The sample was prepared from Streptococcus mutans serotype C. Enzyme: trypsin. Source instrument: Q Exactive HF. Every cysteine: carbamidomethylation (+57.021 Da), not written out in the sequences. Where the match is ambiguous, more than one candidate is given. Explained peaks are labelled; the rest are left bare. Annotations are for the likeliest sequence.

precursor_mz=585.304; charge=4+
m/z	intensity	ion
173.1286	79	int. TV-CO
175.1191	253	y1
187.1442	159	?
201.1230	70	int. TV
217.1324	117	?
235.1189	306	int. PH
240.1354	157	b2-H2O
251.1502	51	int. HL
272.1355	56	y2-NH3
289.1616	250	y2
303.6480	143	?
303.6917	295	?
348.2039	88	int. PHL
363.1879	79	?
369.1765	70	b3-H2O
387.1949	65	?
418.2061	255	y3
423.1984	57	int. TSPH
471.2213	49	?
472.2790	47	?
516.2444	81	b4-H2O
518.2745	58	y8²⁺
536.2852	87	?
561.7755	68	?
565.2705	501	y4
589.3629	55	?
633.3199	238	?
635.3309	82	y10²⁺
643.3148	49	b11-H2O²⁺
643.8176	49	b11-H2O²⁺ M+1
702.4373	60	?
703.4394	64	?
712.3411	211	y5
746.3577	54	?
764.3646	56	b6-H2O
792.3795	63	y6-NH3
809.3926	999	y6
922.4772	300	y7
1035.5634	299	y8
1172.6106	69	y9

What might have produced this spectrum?
EKEFFTVTSPHLIPFFENR - 0.99

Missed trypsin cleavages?
1, C-terminal to K2.